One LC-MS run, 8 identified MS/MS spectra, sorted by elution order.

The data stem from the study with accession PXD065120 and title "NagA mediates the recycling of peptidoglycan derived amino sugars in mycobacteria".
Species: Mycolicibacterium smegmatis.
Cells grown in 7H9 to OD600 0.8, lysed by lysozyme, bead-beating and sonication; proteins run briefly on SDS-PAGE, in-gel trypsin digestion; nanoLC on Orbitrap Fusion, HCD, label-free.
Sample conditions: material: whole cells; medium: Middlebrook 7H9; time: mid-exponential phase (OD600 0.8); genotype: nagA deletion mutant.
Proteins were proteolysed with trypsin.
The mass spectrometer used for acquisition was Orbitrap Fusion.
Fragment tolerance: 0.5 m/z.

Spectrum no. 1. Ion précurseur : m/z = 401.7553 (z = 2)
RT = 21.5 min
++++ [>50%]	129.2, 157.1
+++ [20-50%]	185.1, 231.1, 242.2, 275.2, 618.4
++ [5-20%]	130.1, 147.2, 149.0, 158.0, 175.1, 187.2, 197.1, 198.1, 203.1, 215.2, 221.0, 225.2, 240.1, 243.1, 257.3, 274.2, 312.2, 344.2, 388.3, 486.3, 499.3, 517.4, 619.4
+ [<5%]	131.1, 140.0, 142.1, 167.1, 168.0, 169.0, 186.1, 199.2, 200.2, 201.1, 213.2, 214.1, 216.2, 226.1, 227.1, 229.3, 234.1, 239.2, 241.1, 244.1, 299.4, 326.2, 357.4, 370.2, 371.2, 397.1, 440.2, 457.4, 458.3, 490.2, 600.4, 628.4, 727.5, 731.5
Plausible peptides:
#1 ALTELKK - 0.99
Chemical formula: C36H67N9O11; Calculated mass: 801.4960 Da; Precursor error: +0.1 ppm
Matched peaks: 147.2 y1+, 275.2 y2+, 388.3 y3+, 517.4 y4+, 618.4 y5+, 731.5 y6+, 185.1 b2+, 129.2 y1-H2O+, 257.3 y2-H2O+, 499.3 y4-H2O+, 600.4 y5-H2O+, 167.1 b2-H2O+, 157.1 a2+, 628.4 a6+, 619.4 y5+ M+1

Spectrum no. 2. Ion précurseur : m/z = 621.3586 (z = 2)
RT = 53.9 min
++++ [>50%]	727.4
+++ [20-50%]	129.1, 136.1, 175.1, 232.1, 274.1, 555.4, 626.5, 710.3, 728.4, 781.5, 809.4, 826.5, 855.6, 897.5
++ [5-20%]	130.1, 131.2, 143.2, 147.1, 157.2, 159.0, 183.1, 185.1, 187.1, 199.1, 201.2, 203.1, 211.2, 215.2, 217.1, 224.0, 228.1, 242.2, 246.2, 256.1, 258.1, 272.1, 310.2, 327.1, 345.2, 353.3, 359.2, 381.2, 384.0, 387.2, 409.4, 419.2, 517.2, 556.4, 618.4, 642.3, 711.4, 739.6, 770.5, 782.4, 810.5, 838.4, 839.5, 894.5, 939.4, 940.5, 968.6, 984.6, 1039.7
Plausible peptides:
#1 AGESASLAPLVVK - 0.99
Chemical formula: C55H96N14O18; Calculated mass: 1240.7027 Da; Precursor error: -0.0 ppm
Matched peaks: 147.1 y1+, 246.2 y2+, 555.4 y5+, 626.5 y6+, 739.6 y7+, 826.5 y8+, 897.5 y9+, 984.6 y10+, 129.1 b2+, 258.1 b3+, 228.1 y2-H2O+, 327.1 b4-H2O+, 968.6 a11+, 345.2 y3+ or b4+, 556.4 y5+ M+1

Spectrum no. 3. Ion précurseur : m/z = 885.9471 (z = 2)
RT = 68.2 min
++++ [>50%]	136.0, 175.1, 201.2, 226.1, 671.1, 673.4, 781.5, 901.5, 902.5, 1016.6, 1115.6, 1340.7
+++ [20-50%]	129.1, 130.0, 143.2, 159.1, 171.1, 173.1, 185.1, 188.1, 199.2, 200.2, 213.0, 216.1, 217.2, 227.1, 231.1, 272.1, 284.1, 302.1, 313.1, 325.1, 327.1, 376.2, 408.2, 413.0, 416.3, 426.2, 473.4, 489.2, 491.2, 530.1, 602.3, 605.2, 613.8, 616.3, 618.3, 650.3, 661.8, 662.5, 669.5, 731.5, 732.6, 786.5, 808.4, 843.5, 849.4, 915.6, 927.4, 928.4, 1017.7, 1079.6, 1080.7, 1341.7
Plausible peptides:
#1 AETEPQVTELAGELQR - 0.99
Chemical formula: C74H123N21O29; Calculated mass: 1769.8796 Da; Precursor error: +0.1 ppm
Matched peaks: 175.1 y1+, 416.3 y3+, 602.3 y5+, 673.4 y6+, 786.5 y7+, 915.6 y8+, 1016.6 y9+, 1115.6 y10+, 1340.7 y12+, 671.1 y12++, 201.2 b2+, 302.1 b3+, 284.1 b3-H2O+, 173.1 a2+, 1017.7 y9+ M+1, 1341.7 y12+ M+1

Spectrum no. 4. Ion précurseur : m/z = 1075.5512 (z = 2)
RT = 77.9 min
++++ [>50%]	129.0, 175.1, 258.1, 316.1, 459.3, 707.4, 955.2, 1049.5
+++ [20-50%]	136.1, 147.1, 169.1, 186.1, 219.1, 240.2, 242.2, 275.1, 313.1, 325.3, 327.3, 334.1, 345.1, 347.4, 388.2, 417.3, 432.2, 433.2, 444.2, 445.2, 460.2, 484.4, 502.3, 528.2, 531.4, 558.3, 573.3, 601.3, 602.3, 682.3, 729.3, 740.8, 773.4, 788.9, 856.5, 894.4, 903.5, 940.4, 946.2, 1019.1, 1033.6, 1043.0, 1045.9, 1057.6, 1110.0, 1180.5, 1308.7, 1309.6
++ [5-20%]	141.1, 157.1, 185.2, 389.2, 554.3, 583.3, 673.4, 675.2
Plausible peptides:
#1 LKPAFEGVGAMGGFDDVALQK - 0.99
Chemical formula: C97H152N24O29S; Calculated mass: 2149.0878 Da; Precursor error: +0.0 ppm
Matched peaks: 147.1 y1+, 275.1 y2+, 388.2 y3+, 459.3 y4+, 558.3 y5+, 673.4 y6+, 1049.5 y10+, 1180.5 y11+, 1308.7 y13+, 955.2 y19++, 1019.1 y20++, 242.2 b2+, 129.0 y1-H2O+, 258.1 y2-NH3+, 1309.6 y13+ M+1

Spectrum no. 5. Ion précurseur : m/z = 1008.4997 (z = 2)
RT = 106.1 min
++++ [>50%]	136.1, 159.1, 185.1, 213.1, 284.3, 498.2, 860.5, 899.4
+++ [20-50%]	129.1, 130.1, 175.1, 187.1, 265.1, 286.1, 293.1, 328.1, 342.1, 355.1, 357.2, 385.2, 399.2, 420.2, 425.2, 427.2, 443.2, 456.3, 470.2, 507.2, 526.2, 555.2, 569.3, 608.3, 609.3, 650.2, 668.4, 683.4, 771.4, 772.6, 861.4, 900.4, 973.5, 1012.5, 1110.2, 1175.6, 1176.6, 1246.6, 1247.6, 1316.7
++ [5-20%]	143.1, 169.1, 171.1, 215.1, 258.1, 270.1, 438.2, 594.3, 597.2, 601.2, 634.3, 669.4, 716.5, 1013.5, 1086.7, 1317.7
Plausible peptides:
#1 VADGEDLDDLLPEAFAVAR - 0.99
Chemical formula: C88H138N22O32; Calculated mass: 2014.9848 Da; Precursor error: +0.0 ppm
Matched peaks: 175.1 y1+, 634.3 y6+, 860.5 y8+, 973.5 y9+, 1086.7 y10+, 1316.7 y12+, 171.1 b2+, 286.1 b3+, 569.3 b6-H2O+, 143.1 a2+, 258.1 a3+, 861.4 y8+ M+1, 1317.7 y12+ M+1

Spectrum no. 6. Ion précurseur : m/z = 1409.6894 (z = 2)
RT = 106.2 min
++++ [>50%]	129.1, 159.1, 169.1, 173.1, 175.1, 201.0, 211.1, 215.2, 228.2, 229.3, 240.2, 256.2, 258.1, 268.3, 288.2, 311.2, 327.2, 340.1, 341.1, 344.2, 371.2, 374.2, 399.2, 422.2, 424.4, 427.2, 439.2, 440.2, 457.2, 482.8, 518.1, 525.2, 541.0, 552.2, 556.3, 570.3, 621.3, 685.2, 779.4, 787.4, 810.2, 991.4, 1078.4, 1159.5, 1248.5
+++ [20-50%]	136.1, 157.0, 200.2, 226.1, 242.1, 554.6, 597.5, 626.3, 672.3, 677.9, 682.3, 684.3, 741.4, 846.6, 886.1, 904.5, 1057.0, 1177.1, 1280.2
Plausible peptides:
#1 TVGAQIPTGFDPTVWGISPDMASSIDR - 0.90
Chemical formula: C124H192N32O41S; Calculated mass: 2817.3643 Da; Precursor error: -0.0 ppm
Matched peaks: 175.1 y1+, 779.4 y7+, 991.4 y9+, 1078.4 y10+, 1248.5 y12+, 201.0 b2+, 258.1 b3+, 457.2 b5+, 570.3 b6+, 157.0 y1-H2O+, 311.2 b4-H2O+, 439.2 b5-H2O+, 173.1 a2+, 159.1 imm W

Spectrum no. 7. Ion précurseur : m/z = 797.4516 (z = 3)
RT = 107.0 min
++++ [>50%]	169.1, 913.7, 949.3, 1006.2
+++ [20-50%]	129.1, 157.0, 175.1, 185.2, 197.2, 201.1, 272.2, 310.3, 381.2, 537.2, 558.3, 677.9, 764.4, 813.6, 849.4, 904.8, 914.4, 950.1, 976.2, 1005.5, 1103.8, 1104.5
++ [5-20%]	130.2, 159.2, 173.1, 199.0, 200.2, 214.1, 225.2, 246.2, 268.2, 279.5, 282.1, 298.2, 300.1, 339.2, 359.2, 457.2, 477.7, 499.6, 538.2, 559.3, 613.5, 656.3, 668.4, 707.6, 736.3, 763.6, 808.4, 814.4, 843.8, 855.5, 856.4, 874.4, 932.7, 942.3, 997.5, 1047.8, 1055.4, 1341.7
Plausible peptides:
#1 ALPVIAEAVGDQVEVLLDGGIRR - 0.99
Chemical formula: C105H180N30O33; Calculated mass: 2389.3329 Da; Precursor error: +0.0 ppm
Matched peaks: 175.1 y1+, 558.3 y5+, 677.9 y12++, 813.6 y15++, 849.4 y16++, 913.7 y17++, 949.3 y18++, 1005.5 y19++, 1055.4 y20++, 1103.8 y21++, 736.3 y21+++, 185.2 b2+, 282.1 b3+, 381.2 b4+, 656.3 y6-NH3+, 157.0 a2+ or y1-H2O+

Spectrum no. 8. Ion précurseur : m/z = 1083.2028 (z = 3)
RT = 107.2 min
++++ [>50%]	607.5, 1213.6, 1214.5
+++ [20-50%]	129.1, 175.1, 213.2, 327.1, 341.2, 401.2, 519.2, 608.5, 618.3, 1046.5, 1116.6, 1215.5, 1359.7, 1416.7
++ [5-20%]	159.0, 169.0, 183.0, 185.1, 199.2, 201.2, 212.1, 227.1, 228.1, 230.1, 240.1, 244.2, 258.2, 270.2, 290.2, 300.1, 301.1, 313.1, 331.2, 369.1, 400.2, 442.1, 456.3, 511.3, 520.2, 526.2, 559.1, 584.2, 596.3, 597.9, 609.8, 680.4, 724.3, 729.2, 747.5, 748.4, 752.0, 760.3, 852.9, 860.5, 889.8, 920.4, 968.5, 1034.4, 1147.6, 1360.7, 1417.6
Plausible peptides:
#1 MKVFDNLDALAAAAGTELGPTDWLEVTQDR - 0.90
Chemical formula: C142H223N37O48S; Calculated mass: 3246.5867 Da; Precursor error: -0.0 ppm
Matched peaks: 175.1 y1+, 290.2 y2+, 519.2 y4+, 618.3 y5+, 747.5 y6+, 860.5 y7+, 1046.5 y8+, 1359.7 y11+, 680.4 y11++, 1416.7 y12+, 1034.4 b9+, 1147.6 b10+, 609.8 b11++, 400.2 y3-H2O+, 401.2 y3-NH3+, 341.2 b3-H2O+, 331.2 a3+, 159.0 imm W, 1417.6 y12+ M+1